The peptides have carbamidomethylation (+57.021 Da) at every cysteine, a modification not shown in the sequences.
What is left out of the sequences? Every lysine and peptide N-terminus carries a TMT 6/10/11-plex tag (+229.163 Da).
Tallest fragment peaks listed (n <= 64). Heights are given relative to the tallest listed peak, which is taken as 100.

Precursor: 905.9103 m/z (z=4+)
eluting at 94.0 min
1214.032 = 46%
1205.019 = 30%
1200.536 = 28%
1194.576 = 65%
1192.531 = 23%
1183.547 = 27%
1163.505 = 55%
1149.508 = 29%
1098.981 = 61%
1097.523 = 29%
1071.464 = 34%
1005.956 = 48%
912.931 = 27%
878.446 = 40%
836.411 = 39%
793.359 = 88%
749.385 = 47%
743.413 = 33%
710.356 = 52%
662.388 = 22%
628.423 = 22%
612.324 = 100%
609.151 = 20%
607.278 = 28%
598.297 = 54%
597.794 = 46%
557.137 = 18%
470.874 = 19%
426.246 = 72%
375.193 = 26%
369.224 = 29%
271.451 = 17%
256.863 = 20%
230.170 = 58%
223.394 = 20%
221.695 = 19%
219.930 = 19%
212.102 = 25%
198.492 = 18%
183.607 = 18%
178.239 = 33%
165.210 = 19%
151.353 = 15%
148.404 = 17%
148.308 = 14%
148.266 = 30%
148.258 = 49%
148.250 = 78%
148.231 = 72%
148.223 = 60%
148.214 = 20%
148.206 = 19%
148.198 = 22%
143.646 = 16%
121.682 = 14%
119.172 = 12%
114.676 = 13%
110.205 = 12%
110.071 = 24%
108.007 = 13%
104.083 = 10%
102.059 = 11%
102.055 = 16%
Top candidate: YTTDACELPEREEGEGEETPNFSHWGPPR at M+1 (doubtful, 30%)
Assigned peaks: [(102.055, "Imm-E"), (110.071, "Imm-H"), (230.170, "cleaved tag"), (369.224, "y3"), (375.193, "y6^2+"), (426.246, "y4"), (597.794, "y10^2+"), (598.297, "y10^2+ M+1"), (612.324, "y5"), (710.356, "b4"), (749.385, "y6"), (836.411, "y7"), (1097.523, "y9"), (1183.547, "b8"), (1194.576, "y10"), (1205.019, "b19-NH3^2+")]

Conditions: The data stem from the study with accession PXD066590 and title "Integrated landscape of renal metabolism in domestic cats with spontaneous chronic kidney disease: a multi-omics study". The origin of the sample is Felis catus. Sample conditions: material: kidney medulla. Cleavage enzyme: trypsin. Instrument used: Orbitrap Fusion Lumos.